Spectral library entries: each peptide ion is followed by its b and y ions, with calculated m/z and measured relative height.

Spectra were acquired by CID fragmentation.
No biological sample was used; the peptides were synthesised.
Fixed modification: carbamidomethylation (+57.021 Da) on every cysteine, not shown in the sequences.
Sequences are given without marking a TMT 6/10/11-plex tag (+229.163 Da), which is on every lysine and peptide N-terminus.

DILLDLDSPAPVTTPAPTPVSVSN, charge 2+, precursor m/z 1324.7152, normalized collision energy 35
406.193 2 y4
458.281 1 b2
571.365 4 b3
602.314 11 y6
684.449 7 b4
799.476 12 b5
800.415 23 y8
871.452 2 y9
912.560 10 b6
968.505 100 y10
1027.587 31 b7
1069.552 49 y11
1114.619 50 b8
1170.600 78 y12
1211.672 3 b9
1282.709 80 b10
1366.721 62 y14
1437.758 2 y15
1478.830 91 b12
1534.811 38 y16
1579.878 40 b13
1621.843 14 y17
1680.926 82 b14
1736.870 6 y18
1849.016 20 b16
1849.954 16 y19
1964.981 5 y20

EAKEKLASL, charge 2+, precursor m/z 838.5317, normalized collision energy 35
359.213 9 b1
430.250 4 b2
445.281 1 y6++
458.779 5 b4++
623.910 20 y7++
637.408 65 b5++
659.429 50 y8++
693.950 66 b6++
729.468 100 b7++
760.513 92 y5
772.984 78 b8++
787.508 14 b3
889.556 13 y6
916.550 33 b4
1246.813 9 y7
1273.808 1 b5
1317.851 15 y8
1386.892 1 b6

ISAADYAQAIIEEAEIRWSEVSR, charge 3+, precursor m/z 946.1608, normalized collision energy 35
343.254 19 b1
361.219 8 y3
382.190 3 y6++
430.286 3 b2
490.262 8 y4
501.323 10 b3
516.783 22 y8++
572.361 15 b4
577.294 12 y5
581.304 5 y9++
616.823 14 y10++
681.344 22 y11++
687.387 53 b5
745.865 17 y12++
763.373 25 y6
850.451 31 b6
858.949 29 y14++
894.468 31 y15++
919.474 56 y7
921.488 54 b7
958.497 3 y16++
994.016 12 y17++
1032.558 12 y8
1037.555 17 b17++
1049.547 12 b8
1075.547 76 y18++
1120.584 19 b9
1130.594 12 b18++
1133.061 17 y19++
1161.601 3 y9
1168.579 19 y20++
1174.110 8 b19++
1204.098 31 y21++
1232.638 19 y10
1233.668 17 b10
1238.631 53 b20++
1247.614 100 y22++
1288.166 14 b21++
1331.682 46 b22++
1346.752 14 b11
1361.681 3 y11
1475.794 12 b12
1490.723 5 y12
1603.807 5 y13
1604.837 7 b13
1675.874 2 b14
1716.891 3 y14
1804.917 5 b15
1918.001 2 b16